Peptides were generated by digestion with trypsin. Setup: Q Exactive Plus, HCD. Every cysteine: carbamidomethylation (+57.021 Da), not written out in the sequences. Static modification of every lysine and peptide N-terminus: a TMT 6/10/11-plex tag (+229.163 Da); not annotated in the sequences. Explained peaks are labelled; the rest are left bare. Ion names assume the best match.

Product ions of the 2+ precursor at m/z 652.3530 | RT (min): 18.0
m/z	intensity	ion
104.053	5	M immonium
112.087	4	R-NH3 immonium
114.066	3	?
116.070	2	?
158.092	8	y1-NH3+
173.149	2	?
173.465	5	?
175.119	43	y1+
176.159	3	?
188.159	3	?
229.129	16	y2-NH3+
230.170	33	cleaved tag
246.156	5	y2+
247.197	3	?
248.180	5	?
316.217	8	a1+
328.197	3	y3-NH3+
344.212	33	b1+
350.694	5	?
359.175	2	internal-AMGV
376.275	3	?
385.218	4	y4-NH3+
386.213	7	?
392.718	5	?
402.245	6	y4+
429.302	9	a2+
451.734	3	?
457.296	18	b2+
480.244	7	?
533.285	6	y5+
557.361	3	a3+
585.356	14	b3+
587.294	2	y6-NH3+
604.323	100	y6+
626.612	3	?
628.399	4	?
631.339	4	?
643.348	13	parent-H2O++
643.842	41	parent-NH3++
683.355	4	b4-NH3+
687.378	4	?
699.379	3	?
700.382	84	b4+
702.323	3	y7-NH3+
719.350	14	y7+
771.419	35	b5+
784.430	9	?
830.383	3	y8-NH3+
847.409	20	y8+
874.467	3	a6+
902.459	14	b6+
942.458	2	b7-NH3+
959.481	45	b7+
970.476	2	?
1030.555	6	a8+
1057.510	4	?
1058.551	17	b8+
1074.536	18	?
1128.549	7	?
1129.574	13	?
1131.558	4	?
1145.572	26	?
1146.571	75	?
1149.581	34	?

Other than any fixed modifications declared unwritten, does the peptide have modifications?
Nope.

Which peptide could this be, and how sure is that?
1) NLQDAMGVAR	99%

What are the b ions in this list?
b1, b2, b3, b4, b5, b6, b7 and b8.

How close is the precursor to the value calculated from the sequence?
A theoretical m/z of 652.3531 puts the error at -0.2 ppm.

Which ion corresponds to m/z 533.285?
The annotation at m/z 533.285 is y5+, which stands for the last 5 residues (MGVAR), charge 1+.

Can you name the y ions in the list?
y1, y2, y4, y5, y6, y7 and y8.